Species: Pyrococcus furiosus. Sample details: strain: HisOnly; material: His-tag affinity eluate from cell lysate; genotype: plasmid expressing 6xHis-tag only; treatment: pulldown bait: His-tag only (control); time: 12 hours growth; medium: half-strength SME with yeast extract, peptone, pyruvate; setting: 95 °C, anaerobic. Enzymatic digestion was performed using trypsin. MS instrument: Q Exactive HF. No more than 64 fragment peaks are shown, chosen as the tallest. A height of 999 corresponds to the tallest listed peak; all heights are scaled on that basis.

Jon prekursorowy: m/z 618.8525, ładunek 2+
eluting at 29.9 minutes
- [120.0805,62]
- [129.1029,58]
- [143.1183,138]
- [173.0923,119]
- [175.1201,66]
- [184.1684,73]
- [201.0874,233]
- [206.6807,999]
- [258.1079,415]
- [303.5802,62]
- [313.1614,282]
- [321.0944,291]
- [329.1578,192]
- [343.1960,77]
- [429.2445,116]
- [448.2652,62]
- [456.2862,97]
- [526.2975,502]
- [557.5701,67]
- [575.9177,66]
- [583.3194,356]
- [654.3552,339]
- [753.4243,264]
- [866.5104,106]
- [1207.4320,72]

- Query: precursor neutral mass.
  With 1.00728 as the proton mass, (m/z − 1.00728) × 2 = 1235.690 Da.

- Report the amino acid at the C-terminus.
  It is lysine (K).

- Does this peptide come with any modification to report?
  No.

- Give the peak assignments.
  429.24 y5
526.30 y6
583.32 y7
654.36 y8
753.42 y9
866.51 y10
201.09 b2
258.11 b3
129.10 y1-H2O
173.09 a2

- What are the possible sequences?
  AEGILVAGPPGAGK
Match probability: 99%

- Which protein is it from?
  ATPase (PF1041, Q8U211), residues 274 to 287 (other genes whose proteins hold it: 1).

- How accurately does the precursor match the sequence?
  The calculated value is m/z 618.8510, and the resulting error is +2.5 ppm.

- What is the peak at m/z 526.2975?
  The peak at m/z 526.2975 is assigned to y6, which represents the last 6 residues (PPGAGK), charge 1+.

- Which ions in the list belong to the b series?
  b2 and b3.